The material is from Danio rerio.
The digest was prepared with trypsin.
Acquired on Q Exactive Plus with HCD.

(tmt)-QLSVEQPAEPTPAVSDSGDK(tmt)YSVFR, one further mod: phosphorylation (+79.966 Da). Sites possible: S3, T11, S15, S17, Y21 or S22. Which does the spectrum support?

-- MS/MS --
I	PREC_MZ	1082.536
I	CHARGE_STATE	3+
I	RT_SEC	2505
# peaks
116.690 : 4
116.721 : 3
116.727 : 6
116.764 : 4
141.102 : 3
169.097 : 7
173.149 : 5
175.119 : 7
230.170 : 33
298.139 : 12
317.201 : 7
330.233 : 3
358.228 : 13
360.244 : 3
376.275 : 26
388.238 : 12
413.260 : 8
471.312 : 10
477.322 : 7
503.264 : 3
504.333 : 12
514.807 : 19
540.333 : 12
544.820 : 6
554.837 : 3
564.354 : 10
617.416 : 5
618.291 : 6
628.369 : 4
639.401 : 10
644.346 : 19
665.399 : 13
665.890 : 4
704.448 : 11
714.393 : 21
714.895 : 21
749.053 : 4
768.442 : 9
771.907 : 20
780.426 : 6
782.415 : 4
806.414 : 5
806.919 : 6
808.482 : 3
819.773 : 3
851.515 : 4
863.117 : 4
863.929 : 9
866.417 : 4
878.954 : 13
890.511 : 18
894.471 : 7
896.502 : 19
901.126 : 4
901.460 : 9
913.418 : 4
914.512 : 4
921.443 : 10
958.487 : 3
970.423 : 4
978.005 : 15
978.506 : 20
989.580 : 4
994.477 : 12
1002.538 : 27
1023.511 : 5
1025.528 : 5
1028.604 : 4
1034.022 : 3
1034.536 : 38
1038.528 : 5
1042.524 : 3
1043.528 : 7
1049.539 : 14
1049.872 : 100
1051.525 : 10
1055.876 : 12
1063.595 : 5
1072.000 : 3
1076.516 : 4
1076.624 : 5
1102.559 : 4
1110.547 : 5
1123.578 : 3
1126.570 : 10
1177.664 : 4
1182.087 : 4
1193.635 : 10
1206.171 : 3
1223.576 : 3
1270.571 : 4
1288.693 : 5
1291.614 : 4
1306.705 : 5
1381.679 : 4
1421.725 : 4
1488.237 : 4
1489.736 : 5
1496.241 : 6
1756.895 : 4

The signal assigned to y16++ at 978.005, b6+ at 994.477 and y19++ at 1126.570 is compatible with S3 and not with T11. y14++ at 878.954, y16++ at 978.005 and b6+ at 994.477 can be matched with the modification on S3, but not with it on S15. Take y9++ at 644.346, y14++ at 878.954 and y16++ at 978.005: this evidence fits S3 and not S17. Answer: S3 ((tmt)-QLS(ph)VEQPAEPTPAVSDSGDK(tmt)YSVFR).

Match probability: 90%
Other contenders: (tmt)-SAPLARPSVFGDDS(ph)DDETSVGESLQK(tmt) (confidence 5%)
Peak labels (top candidate):
175.119 y1+
230.170 intact tag
298.139 int PAE
330.233 a1+
358.228 b1+
471.312 b2+
514.807 y6++
540.333 b3-H3PO4+
639.401 b4-H3PO4+
644.346 y9++
768.442 b5-H3PO4+
866.417 b5+
878.954 y14++
896.502 b6-H3PO4+
978.005 y16++
978.506 y16++ iso1
994.477 b6+
1028.604 y6+
1042.524 y17++
1049.872 p-H3PO4+++
1126.570 y19++
1182.087 y20-NH3++
1193.635 b9-H3PO4+
1291.614 b9+